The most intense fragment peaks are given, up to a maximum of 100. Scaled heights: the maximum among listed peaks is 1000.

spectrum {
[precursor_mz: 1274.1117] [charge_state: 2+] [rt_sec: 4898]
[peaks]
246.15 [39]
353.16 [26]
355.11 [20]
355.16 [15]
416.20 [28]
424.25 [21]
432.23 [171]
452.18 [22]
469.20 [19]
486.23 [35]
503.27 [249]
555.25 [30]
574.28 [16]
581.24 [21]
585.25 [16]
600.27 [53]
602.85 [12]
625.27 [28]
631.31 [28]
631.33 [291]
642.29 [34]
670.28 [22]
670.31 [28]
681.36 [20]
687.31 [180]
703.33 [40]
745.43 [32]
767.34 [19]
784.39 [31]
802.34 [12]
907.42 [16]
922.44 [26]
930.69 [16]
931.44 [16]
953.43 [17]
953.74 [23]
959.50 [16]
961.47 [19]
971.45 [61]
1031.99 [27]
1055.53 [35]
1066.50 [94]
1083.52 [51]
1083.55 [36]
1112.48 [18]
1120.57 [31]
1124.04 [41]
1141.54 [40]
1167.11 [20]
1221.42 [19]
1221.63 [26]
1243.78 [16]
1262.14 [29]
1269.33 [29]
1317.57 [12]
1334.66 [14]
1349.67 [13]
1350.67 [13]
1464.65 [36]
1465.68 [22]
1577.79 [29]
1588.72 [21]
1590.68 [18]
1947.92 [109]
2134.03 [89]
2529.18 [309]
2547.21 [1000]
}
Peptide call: D[-18.0106]GIFANSPWIDENFNTIQAWAR 0.80; or other 0.20
Observed mass: 2546.209 Da
Fragment matches: y2 = 246.15, y3 = 432.23, y4 = 503.27, y5 = 631.33, y8 = 959.50, y11 = 1349.67, y13 = 1577.79, y16 = 1947.92, b5 = 486.23, b6 = 600.27, b7 = 687.31, b10 = 1083.52, b14 = 1588.72, y15-NH3 2+ = 922.44, b7-NH3 = 670.28, b8-NH3 = 767.34, b10-NH3 = 1066.50, a10 = 1055.53, prec = 2547.21, y11 M+1 = 1350.67

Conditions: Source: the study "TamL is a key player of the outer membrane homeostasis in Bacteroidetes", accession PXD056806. The sample was sourced from Flavobacterium johnsoniae. Sample details: medium: CYE medium. The proteins had been digested by trypsin. Measured on timsTOF Pro.